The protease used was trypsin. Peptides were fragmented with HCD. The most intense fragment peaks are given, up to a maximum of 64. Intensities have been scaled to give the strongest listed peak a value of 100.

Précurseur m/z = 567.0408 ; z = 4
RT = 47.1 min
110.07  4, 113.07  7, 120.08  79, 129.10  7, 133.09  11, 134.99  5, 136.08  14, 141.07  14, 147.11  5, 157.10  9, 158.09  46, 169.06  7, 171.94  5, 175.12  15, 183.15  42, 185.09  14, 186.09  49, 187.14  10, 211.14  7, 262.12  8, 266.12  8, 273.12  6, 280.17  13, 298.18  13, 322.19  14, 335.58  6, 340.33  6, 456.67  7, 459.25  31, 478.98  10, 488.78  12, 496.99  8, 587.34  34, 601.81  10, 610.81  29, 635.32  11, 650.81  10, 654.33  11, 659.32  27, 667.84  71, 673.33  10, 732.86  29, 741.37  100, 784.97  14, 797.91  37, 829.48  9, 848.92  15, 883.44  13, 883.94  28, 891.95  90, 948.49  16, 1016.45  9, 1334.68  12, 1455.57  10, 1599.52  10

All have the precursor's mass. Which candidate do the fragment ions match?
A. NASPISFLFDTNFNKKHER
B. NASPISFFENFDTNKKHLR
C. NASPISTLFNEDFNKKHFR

Candidate C. Number of matched b and y ions: 6 for A, 5 for B and 14 for C.

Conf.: secure, 99%
Labelled peaks:
| m/z | ion |
|---|---|
| 175.12 | y1 |
| 322.19 | y2 |
| 459.25 | y3 |
| 587.34 | y4 |
| 829.48 | y6 |
| 488.78 | y7(2+) |
| 610.81 | y9(2+) |
| 667.84 | y10(2+) |
| 741.37 | y11(2+) |
| 797.91 | y12(2+) |
| 891.95 | y14(2+) |
| 948.49 | y15(2+) |
| 186.09 | b2 |
| 273.12 | b3 |
| 601.81 | y9-H2O(2+) |
| 659.32 | y10-NH3(2+) |
| 732.86 | y11-NH3(2+) |
| 883.44 | y14-NH3(2+) |
| 169.06 | b2-NH3 |
| 158.09 | a2 |
| 157.10 | int(SP-CO) |
| 183.15 | int(PI-CO) |
| 185.09 | int(SP) |
| 211.14 | int(PI) |
| 262.12 | int(FN) |
| 280.17 | int(SPI-H2O) |
| 298.18 | int(SPI) |
| 110.07 | immonium H |
| 120.08 | immonium F |